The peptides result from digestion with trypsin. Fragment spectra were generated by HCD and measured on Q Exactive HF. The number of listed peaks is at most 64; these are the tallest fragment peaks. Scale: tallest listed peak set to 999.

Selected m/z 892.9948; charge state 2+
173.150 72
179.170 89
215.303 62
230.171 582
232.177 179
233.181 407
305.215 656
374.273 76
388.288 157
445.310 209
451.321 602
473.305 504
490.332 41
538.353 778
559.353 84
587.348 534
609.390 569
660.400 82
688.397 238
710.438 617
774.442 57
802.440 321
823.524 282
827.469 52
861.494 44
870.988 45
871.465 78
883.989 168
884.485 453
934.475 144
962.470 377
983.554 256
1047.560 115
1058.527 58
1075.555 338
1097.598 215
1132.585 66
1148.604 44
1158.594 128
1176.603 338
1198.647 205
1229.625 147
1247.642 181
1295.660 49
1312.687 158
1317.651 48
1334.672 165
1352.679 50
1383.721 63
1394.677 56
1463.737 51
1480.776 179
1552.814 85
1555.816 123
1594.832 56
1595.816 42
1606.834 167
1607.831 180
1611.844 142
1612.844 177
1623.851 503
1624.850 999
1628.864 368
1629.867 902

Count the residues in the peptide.
Peptide length = 11 residues.

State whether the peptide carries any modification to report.
Yes, a TMTpro tag on the N-terminus, carbamidomethylation on C6 and a TMTpro tag on K11.

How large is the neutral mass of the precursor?
1783.975 Da. Working: subtract the proton mass 1.00728 from the m/z, then multiply by 2.

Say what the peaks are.
mz,ion
305.215,cleaved tag
374.273,a1
445.310,a2
451.321,y1
473.305,b2
538.353,y2
559.353,a3
587.348,b3
609.390,y3
660.400,a4
688.397,b4
710.438,y4
774.442,a5
802.440,b5
823.524,y5
883.989,p-H2O²⁺
884.485,p-NH3²⁺
934.475,a6
962.470,b6
983.554,y6
1047.560,a7
1058.527,b7-NH3
1075.555,b7
1097.598,y7
1148.604,a8
1158.594,b8-H2O
1176.603,b8
1198.647,y8
1229.625,b9-H2O
1247.642,b9
1295.660,y9-NH3
1312.687,y9
1317.651,b10-NH3
1334.672,b10
1383.721,y10

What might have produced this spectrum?
[TMTpro]-PANTNC[Carbamidomethyl]LTASK[TMTpro]
Assignment confidence: high

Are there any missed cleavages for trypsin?
None present.

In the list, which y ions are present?
y1, y2, y3, y4, y5, y6, y7, y8, y9 and y10.

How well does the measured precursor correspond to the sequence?
The m/z should be 892.9947 in theory, so the error is +0.2 ppm.